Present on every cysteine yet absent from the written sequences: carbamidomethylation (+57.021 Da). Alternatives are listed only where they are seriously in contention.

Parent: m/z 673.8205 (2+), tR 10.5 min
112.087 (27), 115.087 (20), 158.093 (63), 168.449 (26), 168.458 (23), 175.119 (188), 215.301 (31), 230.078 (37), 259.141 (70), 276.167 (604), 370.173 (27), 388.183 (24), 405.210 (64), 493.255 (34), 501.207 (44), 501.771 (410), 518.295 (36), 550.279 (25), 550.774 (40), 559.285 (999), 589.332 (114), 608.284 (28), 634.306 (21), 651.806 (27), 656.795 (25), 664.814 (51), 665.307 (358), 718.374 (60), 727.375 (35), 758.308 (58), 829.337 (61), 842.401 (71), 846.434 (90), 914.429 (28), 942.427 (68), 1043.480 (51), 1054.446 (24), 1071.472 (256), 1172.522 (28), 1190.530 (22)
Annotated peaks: 559.285 y9(2+), 276.167 y2, 501.771 y8(2+), 665.307 p-NH3(2+), 1071.472 b9, 175.119 y1, 589.332 y5, 846.434 y7, 259.141 y2-NH3, 942.427 b8, 405.210 y3, 158.093 y1-NH3, 829.337 b7, 718.374 y6, 758.308 b6, 1043.480 a9, 664.814 p-H2O(2+), 501.207 b4, 550.774 y9-NH3(2+), 230.078 b2, 518.295 y4, 493.255 y8-NH3(2+), 608.284 y10-NH3(2+), 914.429 a8, 1172.522 b10, 112.087 Imm-R-NH3, 550.279 y9-H2O(2+), 1054.446 b9-NH3, 388.183 y3-NH3
First choice: NDDRQEAIETR [near certain]
Mods: none; Molecular formula: C52H87N19O23; Mass error: +3.1 ppm; Matched intensity: 92%; Cleavages seen: 9 of 10; Protein: Adenylate kinase (adk, A0A0S4KQT4); Position in protein: 161-171; Organism: Candidatus Nitrospira; Observed mass: 1345.626 Da

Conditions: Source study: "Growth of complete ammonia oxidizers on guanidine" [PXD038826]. Sample organism: Candidatus Nitrospira inopinata. For digestion, trypsin was used. The peptide ions were fragmented by HCD; the mass spectrometer was Q Exactive HF.